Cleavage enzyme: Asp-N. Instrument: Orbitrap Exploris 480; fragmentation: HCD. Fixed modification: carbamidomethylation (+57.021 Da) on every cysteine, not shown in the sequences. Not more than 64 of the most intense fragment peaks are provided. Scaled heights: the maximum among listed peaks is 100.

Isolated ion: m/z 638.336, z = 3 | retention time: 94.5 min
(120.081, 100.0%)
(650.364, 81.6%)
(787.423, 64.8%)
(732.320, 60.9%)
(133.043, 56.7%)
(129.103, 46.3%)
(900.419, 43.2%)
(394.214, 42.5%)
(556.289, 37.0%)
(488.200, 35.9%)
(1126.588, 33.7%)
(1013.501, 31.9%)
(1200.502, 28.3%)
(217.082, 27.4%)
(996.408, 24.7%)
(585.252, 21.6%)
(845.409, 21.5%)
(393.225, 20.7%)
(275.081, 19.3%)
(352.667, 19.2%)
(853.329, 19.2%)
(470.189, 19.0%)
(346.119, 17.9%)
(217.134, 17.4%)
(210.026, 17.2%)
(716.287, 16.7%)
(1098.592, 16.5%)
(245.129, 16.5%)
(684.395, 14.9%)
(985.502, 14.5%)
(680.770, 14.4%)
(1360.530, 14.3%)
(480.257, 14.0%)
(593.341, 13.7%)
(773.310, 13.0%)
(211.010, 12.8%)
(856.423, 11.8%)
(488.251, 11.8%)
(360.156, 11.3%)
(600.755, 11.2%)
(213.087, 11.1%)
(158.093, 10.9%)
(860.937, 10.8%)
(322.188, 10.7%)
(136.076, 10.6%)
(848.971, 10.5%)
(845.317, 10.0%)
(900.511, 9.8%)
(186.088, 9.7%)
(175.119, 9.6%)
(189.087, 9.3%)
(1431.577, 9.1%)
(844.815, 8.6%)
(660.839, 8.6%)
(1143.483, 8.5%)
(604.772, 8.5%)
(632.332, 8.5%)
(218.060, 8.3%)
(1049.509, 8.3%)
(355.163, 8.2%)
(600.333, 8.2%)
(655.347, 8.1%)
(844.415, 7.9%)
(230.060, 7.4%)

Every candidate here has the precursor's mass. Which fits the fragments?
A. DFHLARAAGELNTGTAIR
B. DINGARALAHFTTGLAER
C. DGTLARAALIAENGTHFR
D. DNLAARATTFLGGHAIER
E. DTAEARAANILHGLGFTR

It's E: DTAEARAANILHGLGFTR. b and y ions matched to peaks: 1 for A, 1 for B, 2 for C, 1 for D and 15 for E.

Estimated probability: 0.99
Identified fragments:
175.119 → y(1)
480.257 → y(4)
593.341 → y(5)
650.364 → y(6)
787.423 → y(7)
394.214 → y(7)^2+
900.511 → y(8)
848.971 → y(16)^2+
217.082 → b(2)
488.200 → b(5)
900.419 → b(9)
1013.501 → b(10)
1126.588 → b(11)
632.332 → b(12)^2+
660.839 → b(13)^2+
158.093 → y(1)-17
470.189 → b(5)-18
860.937 → b(17)-18^2+
189.087 → a(2)
985.502 → a(10)
1098.592 → a(11)
186.088 → int(AN)
120.081 → Imm-F